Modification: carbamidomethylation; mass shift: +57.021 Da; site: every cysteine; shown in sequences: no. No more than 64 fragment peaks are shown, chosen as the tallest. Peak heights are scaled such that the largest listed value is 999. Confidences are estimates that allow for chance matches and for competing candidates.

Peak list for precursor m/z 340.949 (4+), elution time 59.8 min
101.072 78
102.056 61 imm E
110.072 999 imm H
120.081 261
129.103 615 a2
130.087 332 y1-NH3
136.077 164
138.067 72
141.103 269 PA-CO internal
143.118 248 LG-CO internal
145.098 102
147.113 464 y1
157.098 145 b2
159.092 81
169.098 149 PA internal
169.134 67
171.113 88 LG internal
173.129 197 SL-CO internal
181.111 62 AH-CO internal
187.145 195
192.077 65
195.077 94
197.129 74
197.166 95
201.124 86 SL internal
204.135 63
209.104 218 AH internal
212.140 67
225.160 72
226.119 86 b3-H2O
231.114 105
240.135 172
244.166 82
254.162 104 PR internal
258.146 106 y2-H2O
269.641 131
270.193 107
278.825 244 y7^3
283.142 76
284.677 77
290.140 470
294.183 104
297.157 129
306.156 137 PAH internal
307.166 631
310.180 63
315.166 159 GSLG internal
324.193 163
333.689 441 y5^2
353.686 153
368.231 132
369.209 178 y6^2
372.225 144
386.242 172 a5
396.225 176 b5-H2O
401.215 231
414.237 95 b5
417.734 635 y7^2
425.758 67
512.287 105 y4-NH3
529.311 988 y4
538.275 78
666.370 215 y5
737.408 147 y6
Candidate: VGSLGLPAHPREK [0.99]
PTMs: none
Intensity explained: 63%
Cleavages seen: 7 of 12
Protein: Golgin subfamily A member 3 (GOLGA3, Q08378)
Organism: Homo sapiens
Measured neutral mass: 1359.767 Da
Order not shown by the fragments: V1-G2, S3-G5, P10-E12

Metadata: The sample was taken from Homo sapiens. Sample conditions: material: colorectal tissue, microdissected cells (FFPE); clinical group: cancer. Digestion enzyme: trypsin. Which fragmentation method? HCD.